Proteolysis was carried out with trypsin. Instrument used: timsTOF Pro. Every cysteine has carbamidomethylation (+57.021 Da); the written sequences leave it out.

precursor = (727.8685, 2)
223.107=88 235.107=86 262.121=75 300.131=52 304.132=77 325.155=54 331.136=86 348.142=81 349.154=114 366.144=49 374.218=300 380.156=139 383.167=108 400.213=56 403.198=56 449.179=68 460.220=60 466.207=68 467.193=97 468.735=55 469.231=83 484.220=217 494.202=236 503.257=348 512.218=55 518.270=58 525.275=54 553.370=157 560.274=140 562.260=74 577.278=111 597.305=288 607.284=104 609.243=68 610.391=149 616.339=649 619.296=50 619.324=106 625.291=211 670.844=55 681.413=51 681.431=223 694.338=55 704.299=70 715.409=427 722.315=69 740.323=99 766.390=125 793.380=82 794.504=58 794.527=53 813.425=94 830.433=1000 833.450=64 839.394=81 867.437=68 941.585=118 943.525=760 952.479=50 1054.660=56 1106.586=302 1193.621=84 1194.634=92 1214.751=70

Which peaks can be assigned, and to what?
y(3) 374.218, y(4) 503.257, y(5) 616.339, y(6) 715.409, y(7) 830.433, y(8) 943.525, y(9) 1106.586, y(10) 1193.621, y(10)++ 597.305, y(11)++ 670.844, b(3) 262.121, b(4) 349.154, b(5) 512.218, b(6) 625.291, b(7) 740.323, b(8) 839.394, b(9) 952.479, y(7)-NH3 813.425, b(4)-H2O 331.136, b(5)-H2O 494.202, b(6)-H2O 607.284, b(7)-H2O 722.315, a(5) 484.220, internal-FS 235.107, y(10) isotope 1194.634

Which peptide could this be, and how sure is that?
GGFSYLDVIEAQR (0.99)
Looks chimeric with: NQGTIFLAGPPLVK [z=2] - b(3) 300.131, y(5) 553.370, y(6) 610.391, y(7) 681.431, y(9) 941.585, y(10) 1054.660